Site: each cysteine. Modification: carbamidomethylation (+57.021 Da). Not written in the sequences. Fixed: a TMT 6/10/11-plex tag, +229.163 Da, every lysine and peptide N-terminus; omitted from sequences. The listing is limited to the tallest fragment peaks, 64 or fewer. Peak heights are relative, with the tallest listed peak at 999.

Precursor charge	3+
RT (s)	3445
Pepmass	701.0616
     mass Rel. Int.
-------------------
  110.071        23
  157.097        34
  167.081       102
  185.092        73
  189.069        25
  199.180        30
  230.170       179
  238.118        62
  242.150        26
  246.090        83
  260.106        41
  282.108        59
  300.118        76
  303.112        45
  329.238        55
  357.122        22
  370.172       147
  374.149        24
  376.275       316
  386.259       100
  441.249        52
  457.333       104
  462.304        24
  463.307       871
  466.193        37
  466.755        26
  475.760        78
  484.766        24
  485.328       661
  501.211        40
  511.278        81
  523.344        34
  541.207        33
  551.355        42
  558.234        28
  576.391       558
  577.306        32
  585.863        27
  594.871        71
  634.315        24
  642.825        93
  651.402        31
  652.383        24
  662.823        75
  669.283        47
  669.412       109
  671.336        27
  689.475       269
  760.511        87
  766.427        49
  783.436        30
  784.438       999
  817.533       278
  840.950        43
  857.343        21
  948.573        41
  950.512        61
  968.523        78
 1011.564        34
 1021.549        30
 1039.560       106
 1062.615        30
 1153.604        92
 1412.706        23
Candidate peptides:
  VGVPSDPSANMGALISK (confidence 99%)
Molecular formula: C86[13C]8H159N21[15N]2O28S
Bond coverage: 14 of 16
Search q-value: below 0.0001
Protein's organism: Mus musculus
Order not shown by the fragments: P4-S5, P7-S8
Explained peaks: 376.28 is y1 | 463.31 is y2 | 576.39 is y3 | 689.48 is y4 | 760.51 is y5 | 817.53 is y6 | 948.57 is y7 | 1062.62 is y8 | 329.24 is b1 | 386.26 is b2 | 485.33 is b3 | 669.41 is b5 | 784.44 is b6 | 968.52 is b8 | 1039.56 is b9 | 1153.60 is b10 | 1412.71 is b13 | 651.40 is b5-H2O | 766.43 is b6-H2O | 950.51 is b8-H2O | 1021.55 is b9-H2O | 457.33 is a3 | 1011.56 is a9 | 157.10 is GV internal | 167.08 is PS-H2O internal | 185.09 is PS internal | 189.07 is MG internal | 242.15 is GAL internal | 246.09 is NM internal | 260.11 is MGA internal | 282.11 is PSD-H2O internal | 300.12 is PSD internal | 303.11 is NMG internal | 370.17 is PSAN internal | 374.15 is ANMG internal | 501.21 is PSANM internal | 558.23 is PSANMG internal | 230.17 is cleaved tag

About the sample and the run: Source organism: Mus musculus. Sample conditions: strain: C57BL/6N; sex: male and female mixed in TMT set. The digesting enzyme was trypsin. Spectra were recorded on Orbitrap Exploris 240 using HCD fragmentation.